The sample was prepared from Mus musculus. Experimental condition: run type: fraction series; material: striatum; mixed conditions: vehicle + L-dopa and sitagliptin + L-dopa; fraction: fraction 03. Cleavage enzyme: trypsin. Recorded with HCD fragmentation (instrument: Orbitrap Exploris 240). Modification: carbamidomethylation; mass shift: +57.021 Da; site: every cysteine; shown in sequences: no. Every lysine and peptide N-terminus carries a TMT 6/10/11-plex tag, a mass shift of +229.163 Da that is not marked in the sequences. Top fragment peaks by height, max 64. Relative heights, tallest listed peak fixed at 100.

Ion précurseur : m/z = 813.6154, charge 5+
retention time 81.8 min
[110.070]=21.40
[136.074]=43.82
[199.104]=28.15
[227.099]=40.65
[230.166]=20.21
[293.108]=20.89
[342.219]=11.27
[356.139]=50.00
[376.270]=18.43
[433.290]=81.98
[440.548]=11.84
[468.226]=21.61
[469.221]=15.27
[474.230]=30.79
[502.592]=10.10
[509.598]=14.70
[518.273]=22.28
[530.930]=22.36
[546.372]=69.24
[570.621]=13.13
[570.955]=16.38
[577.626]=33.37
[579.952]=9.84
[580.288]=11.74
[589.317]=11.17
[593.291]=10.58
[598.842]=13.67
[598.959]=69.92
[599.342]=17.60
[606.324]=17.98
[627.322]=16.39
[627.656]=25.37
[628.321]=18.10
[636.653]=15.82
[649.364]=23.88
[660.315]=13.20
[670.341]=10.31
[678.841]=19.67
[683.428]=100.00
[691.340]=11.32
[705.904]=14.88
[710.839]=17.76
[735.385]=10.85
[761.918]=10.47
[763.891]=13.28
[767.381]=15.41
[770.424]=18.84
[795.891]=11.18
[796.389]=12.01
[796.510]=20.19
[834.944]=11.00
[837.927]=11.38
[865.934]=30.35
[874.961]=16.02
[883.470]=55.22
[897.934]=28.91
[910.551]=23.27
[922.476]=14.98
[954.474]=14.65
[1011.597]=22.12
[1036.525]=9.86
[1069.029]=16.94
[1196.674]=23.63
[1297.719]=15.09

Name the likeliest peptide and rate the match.
KM(ox)GEDM(ox)HTIGFGIYEVPEELTGQTNIHLGK 99%

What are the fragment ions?
y1: 376.270
y2: 433.290
y3: 546.372
y4: 683.428
y4^2: 342.219
y5: 796.510
y6: 910.551
y7: 1011.597
y9: 1196.674
y9^2: 598.842
y10: 1297.719
y10^2: 649.364
y11^2: 705.904
y12^2: 770.424
y13^2: 834.944
y14^2: 883.470
y14^3: 589.317
b5^2: 518.273
b7^2: 660.315
b7^3: 440.548
b8^2: 710.839
b8^3: 474.230
b9^2: 767.381
b10^2: 795.891
b10^3: 530.930
b11^3: 579.952
b12^2: 897.934
b12^3: 598.959
b13^2: 954.474
b13^3: 636.653
y12-NH3^2: 761.918
y14-NH3^2: 874.961
int. PE-CO: 199.104
int. PE: 227.099
int. YE: 293.108
int. PEE: 356.139
int. PEEL: 469.221
H immonium: 110.070
Y immonium: 136.074
whole tag: 230.166
b11^3+i: 580.288
y9^2+i: 599.342
b10^2+i: 796.389